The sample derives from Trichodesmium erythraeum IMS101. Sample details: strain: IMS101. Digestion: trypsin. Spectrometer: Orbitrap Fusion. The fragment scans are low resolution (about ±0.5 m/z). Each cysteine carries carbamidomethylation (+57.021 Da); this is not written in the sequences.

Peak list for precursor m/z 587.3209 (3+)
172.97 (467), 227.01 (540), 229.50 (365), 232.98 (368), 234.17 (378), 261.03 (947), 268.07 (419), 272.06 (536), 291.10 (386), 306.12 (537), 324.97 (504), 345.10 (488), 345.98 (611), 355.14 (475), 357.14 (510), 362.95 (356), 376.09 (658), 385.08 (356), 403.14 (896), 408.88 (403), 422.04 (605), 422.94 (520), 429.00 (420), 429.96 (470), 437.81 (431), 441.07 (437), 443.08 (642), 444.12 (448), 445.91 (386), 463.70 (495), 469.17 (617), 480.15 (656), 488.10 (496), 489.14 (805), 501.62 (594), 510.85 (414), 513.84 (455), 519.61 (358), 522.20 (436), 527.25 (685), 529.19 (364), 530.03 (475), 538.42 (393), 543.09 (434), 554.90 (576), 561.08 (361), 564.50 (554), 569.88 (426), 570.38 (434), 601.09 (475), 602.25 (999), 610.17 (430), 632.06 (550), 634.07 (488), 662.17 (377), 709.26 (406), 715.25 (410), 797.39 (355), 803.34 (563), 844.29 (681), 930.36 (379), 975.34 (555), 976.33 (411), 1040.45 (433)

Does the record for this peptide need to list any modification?
None to report.

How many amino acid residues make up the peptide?
16 residues in total.

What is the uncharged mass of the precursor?
From (m/z − 1.00728) × 3 we get 1758.941 Da.

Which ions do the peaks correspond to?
{"602.25": "y5", "261.03": "y2", "489.14": "y4", "844.29": "y7", "376.09": "y3", "803.34": "b8", "543.09": "b6", "715.25": "y6"}

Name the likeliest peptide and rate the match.
- SDLGIGPYIEIILDNK | very high, 99%